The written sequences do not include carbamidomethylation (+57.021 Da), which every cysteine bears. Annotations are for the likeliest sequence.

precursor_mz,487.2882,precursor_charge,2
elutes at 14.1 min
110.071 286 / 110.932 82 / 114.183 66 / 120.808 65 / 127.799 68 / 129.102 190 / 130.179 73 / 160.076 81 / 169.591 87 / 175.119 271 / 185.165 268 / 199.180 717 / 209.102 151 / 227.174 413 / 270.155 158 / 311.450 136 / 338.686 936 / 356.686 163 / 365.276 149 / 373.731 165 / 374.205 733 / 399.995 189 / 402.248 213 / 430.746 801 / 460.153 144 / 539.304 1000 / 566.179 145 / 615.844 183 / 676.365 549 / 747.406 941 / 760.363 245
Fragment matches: y(1) = 175.119, y(3) = 402.248, y(4) = 539.304, y(4)^2 = 270.155, y(5) = 676.365, y(5)^2 = 338.686, y(6) = 747.406, y(6)^2 = 374.205, y(7)^2 = 430.746, b(2) = 227.174, a(2) = 199.180, int. AH = 209.102, H immonium = 110.071
ID: ILAHHNLR
Chance of being right: 0.99
Close rivals: nothing close
Calculated mass: 972.5617 Da
Share of listed intensity explained: 74%
Cleavages seen: 6 of 7
Observed mass: 972.562 Da
Order taken from the database: N6-L7

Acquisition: Fragmentation mode: HCD. Source: synthetic peptides.